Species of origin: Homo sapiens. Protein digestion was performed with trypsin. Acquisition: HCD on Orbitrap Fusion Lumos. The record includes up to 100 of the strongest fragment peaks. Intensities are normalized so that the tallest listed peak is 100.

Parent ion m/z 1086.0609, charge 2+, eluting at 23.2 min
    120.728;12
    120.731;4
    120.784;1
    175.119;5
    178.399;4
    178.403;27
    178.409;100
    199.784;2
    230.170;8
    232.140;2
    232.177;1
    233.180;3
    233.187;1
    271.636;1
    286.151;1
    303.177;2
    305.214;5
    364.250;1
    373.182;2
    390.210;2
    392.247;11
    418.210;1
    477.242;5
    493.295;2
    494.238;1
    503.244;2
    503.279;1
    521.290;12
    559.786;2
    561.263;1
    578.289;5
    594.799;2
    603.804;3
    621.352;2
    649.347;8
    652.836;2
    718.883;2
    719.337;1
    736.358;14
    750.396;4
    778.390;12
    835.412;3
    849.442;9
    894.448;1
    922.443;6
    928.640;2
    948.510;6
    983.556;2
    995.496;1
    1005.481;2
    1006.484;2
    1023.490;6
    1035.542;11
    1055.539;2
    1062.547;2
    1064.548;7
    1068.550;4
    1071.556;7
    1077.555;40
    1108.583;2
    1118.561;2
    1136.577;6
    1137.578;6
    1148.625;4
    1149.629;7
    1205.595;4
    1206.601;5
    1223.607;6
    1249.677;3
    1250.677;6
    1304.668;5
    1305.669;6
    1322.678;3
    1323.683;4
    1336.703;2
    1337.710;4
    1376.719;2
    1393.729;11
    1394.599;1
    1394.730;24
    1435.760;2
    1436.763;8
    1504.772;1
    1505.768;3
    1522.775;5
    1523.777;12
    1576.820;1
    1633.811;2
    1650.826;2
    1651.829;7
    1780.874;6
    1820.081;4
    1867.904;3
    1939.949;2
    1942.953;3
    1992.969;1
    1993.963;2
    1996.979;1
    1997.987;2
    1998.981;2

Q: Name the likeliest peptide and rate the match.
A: [TMTpro]-SEQEGSTLSVISATSSAGR
Conf.: confident, 99%

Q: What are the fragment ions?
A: 1077.555 is precursor-NH3(2+) | 736.358 is y(8) | 778.390 is b(4) | 521.290 is b(2) | 392.247 is b(1) | 1393.729 is y(15) | 1035.542 is y(11) | 849.442 is y(9) | 649.347 is b(3) | 922.443 is b(6) | 1023.490 is b(7) | 948.510 is y(10) | 1305.669 is b(10)-H2O+i | 1223.607 is b(9) | 1137.578 is b(8)+i | 1136.577 is b(8) | 578.289 is y(6) | 1206.601 is b(9)-H2O+i | 477.242 is y(5) | 305.214 is cleaved tag | 1304.668 is b(10)-H2O | 175.119 is y(1) | 1148.625 is y(12) | 1323.683 is b(10)+i | 1205.595 is b(9)-H2O | 750.396 is a(4) | 1249.677 is y(13) | 1322.678 is b(10) | 835.412 is b(5) | 1505.768 is b(12)-NH3 | 232.140 is y(2) | 1118.561 is b(8)-H2O | 1336.703 is y(14) | 303.177 is y(3) | 1650.826 is y(17) | 1006.484 is b(7)-H2O+i | 1005.481 is b(7)-H2O | 1435.760 is b(11) | 493.295 is a(2) | 390.210 is y(4) | 1633.811 is y(17)-NH3 | 621.352 is a(3) | 1108.583 is a(8) | 373.182 is y(4)-NH3 | 719.337 is y(8)-NH3 | 503.279 is b(2)-H2O | 1504.772 is b(12)-H2O | 894.448 is a(6) | 561.263 is y(6)-NH3 | 286.151 is y(3)-NH3 | 364.250 is a(1) | 995.496 is a(7)